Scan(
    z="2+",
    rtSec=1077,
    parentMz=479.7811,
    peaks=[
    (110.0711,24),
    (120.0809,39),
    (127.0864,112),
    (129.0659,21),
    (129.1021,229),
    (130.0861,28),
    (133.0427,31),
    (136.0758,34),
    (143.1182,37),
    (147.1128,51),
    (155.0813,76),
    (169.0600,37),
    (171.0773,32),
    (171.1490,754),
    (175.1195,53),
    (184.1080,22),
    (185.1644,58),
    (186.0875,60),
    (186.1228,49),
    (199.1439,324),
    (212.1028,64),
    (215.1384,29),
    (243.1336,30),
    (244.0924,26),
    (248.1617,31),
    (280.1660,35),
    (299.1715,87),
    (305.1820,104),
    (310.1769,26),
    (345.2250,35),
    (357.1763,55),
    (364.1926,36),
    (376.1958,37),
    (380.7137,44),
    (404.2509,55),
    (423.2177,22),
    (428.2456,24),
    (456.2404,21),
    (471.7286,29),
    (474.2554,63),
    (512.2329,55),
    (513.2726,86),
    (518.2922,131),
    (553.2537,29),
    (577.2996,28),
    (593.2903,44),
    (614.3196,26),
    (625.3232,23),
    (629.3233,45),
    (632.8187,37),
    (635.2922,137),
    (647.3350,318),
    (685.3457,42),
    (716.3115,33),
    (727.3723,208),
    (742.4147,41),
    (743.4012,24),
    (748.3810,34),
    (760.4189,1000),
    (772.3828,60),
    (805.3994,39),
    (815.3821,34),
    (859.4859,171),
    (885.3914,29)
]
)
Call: VVIENVGTK (99%)
Mods: none; Calculated monoisotopic mass: 957.5495 Da; Share of listed intensity explained: 62%; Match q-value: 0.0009; Stretches of unproven order: none
Annotation:
129.1021 → y1-H2O
130.0861 → y1-NH3
147.1128 → y1
171.1490 → a2
199.1439 → b2
215.1384 → internal IE-CO
243.1336 → internal IE
244.0924 → internal EN
248.1617 → y2
305.1820 → y3
357.1763 → internal IEN
380.7137 → y7^2+
404.2509 → y4
518.2922 → y5
629.3233 → y6-H2O
647.3350 → y6
742.4147 → y7-H2O
760.4189 → y7
859.4859 → y8

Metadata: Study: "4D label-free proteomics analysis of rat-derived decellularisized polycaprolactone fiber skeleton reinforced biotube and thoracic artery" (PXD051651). The sample was prepared from Rattus norvegicus. Experimental condition: material: decellularized polycaprolactone fiber reinforced biotube. The sample was digested using trypsin. Acquisition details: instrument Orbitrap Fusion, fragmentation HCD.